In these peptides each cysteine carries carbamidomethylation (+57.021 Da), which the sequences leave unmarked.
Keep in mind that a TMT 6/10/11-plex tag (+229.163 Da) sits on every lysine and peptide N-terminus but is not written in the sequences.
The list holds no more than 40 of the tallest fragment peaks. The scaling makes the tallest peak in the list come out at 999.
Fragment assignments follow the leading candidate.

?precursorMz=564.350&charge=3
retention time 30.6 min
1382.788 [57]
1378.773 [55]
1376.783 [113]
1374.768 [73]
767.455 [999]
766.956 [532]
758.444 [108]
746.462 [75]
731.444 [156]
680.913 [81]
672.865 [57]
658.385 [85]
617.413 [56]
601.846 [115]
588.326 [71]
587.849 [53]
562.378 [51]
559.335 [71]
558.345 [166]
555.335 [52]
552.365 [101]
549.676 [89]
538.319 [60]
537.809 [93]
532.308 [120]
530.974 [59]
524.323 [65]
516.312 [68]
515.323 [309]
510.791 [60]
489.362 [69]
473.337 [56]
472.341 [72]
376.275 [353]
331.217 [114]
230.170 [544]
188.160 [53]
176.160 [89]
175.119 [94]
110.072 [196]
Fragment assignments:
376.275 y1
489.362 y2
617.413 y3
746.462 y4
552.365 y5++
680.913 y7++
331.217 b1
588.326 b3
537.809 b5++
601.846 b6++
658.385 b7++
472.341 y2-NH3
558.345 precursor-H2O+++
230.170 cleaved tag
Best hit: TQEKEQIK
Confidence: near certain
Other candidates: -
Molecular formula: C66[13C]12H134N15[15N]3O22; Share of listed intensity explained: 35%; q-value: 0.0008; Source protein: Keratin, type II cytoskeletal 8 (Krt8, P11679); Position in protein: 95-102; Precursor neutral mass: 1690.028 Da

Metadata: Organism: Mus musculus. Sample conditions: material: liver; extract: phosphopeptides (IMAC enrichment). The protease used was trypsin. Run on Q Exactive Plus, fragmented with HCD.